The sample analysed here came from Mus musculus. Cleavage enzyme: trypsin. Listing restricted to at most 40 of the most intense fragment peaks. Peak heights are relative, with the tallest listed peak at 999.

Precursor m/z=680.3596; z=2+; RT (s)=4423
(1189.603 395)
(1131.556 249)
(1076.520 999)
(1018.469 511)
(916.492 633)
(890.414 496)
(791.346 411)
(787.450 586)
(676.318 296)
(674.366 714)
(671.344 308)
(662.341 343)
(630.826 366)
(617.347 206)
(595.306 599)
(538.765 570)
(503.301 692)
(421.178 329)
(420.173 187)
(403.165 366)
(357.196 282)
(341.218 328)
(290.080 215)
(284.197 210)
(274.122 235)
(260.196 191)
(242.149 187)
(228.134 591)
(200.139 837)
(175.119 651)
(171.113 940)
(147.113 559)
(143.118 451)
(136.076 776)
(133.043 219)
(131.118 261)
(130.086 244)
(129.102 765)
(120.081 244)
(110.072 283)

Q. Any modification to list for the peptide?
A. Yes, list carbamidomethylation on C4.

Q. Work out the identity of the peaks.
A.
mz,ion
147.113,y1 +K
503.301,y4 +PMK
617.347,y5 +N
674.366,y6 +G
787.450,y7 +L
916.492,y8 +E
1076.520,y9 +C(cam)
538.765,y9++
1189.603,y10 +L
595.306,y10++
630.826,y11++ +A
171.113,b2 +VA
284.197,b3 +L
129.102,y1-H2O
130.086,y1-NH3
143.118,a2
274.122,int. LC(cam)
290.080,int. C(cam)E
357.196,int. PMK
403.165,int. LC(cam)E
133.043,immonium C(cam)

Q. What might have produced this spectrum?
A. VALC(cam)ELGNPMKK [confident]

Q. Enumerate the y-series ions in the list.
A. y1, y4, y5, y6, y7, y8, y9, y10 and y11.